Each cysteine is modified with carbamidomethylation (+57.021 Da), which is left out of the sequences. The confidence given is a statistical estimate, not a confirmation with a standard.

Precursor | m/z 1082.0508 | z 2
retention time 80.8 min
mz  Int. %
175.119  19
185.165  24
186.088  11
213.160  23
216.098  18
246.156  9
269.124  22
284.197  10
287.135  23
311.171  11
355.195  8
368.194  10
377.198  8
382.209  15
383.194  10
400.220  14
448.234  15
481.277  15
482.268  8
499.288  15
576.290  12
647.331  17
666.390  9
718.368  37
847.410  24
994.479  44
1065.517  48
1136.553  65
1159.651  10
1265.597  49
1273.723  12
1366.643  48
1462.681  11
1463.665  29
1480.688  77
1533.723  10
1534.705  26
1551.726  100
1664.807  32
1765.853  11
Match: IVANTLANTEAAFEAAQAMAR, confident
Calculated monoisotopic mass: 2162.0790 Da; Mass error: +3.7 ppm; Bond coverage: 19 of 20; Source protein: Phasin domain-containing protein (SAMN04488557_3323, A0A1I7NSX7); Residues: 79-99; Residues whose order the peaks leave open: I1-V2
Annotation: {"y1+": 175.119, "a2+": 185.165, "internal AN": 186.088, "b2+": 213.160, "internal NT": 216.098, "y2+": 246.156, "internal ANT-H2O": 269.124, "b3+": 284.197, "internal ANT": 287.135, "y3+": 377.198, "internal ANTL": 400.220, "y4+": 448.234, "b5-H2O+": 481.277, "b5+": 499.288, "y5+": 576.290, "y6+": 647.331, "y7+": 718.368, "y8+": 847.410, "y9+": 994.479, "y10+": 1065.517, "y11+": 1136.553, "y12+": 1265.597, "y13+": 1366.643, "y14-H2O+": 1462.681, "y14-NH3+": 1463.665, "y14+": 1480.688, "y15-H2O+": 1533.723, "y15-NH3+": 1534.705, "y15+": 1551.726, "y16+": 1664.807, "y17+": 1765.853}

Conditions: Species sampled: Hyphomicrobium sp. MC8b. Experimental condition: strain: MC8b; material: cells; medium: mineral minimal medium; time: exponential phase; genome: PRJEB40967. The proteins had been digested by trypsin. The peptides were measured on Q Exactive HF.